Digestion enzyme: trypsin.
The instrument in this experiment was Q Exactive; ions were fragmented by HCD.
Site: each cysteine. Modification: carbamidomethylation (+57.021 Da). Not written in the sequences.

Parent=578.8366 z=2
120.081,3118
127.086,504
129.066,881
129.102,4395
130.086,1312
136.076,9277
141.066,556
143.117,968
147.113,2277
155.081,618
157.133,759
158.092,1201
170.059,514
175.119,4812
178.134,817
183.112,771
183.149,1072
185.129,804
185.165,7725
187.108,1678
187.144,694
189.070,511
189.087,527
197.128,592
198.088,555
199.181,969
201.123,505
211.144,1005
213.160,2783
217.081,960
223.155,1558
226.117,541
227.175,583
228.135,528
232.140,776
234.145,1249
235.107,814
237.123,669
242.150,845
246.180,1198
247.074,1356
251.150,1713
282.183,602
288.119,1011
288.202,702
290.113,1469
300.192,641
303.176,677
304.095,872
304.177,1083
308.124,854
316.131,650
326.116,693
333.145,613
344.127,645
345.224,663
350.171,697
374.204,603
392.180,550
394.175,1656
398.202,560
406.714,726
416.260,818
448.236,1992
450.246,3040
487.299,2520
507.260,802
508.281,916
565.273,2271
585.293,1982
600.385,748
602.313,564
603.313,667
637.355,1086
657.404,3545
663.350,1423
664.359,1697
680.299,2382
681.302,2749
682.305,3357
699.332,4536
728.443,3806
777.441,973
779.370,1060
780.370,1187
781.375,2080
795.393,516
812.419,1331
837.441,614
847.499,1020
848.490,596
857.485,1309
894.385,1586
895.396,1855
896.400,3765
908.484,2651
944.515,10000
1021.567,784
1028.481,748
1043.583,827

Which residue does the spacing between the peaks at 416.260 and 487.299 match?
The spacing of 71.039 matches alanine (A), whose residue mass is 71.037.

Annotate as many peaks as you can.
{"175.119": "y1", "288.202": "y2", "345.224": "y3", "416.260": "y4", "487.299": "y5", "600.385": "y6", "657.404": "y7", "728.443": "y8", "857.485": "y9", "944.515": "y10", "1043.583": "y11", "213.160": "b2", "300.192": "b3", "158.092": "y1-NH3", "282.183": "b3-H2O", "185.165": "a2", "242.150": "internal AGI", "288.119": "internal SEA"}

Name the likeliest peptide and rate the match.
IVSEAGIAAGIR
Certainty: 0.99
Other possibilities: none

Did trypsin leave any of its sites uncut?
Missed sites: 0.

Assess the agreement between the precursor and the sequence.
That is an error of -2.2 ppm, since the calculated m/z is 578.8379.

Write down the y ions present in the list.
y1, y2, y3, y4, y5, y6, y7, y8, y9, y10 and y11.

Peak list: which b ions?
b2 and b3.